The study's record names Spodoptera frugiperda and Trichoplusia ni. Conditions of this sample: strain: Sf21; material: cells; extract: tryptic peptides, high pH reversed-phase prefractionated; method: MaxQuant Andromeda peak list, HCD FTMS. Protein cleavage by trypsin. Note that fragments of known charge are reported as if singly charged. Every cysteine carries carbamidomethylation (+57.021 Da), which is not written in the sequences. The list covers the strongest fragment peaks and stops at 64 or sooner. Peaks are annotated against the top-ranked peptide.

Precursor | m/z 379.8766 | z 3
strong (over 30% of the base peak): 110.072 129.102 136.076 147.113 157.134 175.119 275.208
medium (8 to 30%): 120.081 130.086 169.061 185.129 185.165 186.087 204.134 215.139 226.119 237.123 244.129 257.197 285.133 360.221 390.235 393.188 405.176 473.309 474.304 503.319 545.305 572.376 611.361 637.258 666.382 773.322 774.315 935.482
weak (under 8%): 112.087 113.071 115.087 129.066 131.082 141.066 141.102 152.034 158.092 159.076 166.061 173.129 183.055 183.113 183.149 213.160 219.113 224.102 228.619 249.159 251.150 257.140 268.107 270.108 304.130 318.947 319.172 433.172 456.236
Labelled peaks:
157.134  a2
136.076  imm. Y
129.102  y1-H2O
275.208  y2
147.113  y1
390.235  y3
130.086  y1-NH3
503.319  y4
666.382  y5
185.129  b2
935.482  y8-H2O
257.197  y2-H2O
Possible peptides:
1) AIEGTYIDKK | confident
Formula: C51H84N12O17
Calculated monoisotopic mass: 1136.6077 Da
Explained intensity: 43%
Bonds covered: 6 of 9
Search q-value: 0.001
Observed mass: 1136.608 Da
Residues whose order the peaks leave open: A1-I2, E3-T5